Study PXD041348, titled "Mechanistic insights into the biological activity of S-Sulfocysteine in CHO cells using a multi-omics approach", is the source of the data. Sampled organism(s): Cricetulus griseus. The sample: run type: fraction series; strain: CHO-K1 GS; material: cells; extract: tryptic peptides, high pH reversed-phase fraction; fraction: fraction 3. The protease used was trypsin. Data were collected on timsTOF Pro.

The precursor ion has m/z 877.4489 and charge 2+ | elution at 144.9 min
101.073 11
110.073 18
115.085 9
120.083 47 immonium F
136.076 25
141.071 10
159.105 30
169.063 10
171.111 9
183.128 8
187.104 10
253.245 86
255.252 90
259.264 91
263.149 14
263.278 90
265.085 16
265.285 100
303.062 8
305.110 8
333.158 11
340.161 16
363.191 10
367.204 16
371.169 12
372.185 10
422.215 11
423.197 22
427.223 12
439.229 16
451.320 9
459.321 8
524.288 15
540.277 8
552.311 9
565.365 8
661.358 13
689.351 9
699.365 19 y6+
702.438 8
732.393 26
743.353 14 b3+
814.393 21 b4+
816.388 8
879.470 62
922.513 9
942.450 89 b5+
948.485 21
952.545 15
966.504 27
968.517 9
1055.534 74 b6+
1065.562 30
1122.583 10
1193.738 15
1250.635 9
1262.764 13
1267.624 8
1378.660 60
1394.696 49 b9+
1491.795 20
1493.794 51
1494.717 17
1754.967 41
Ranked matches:
#1 [TMTpro]-FMC[Carbamidomethyl]AQLPNQVLE 65%
Neutral mass: 1752.883 Da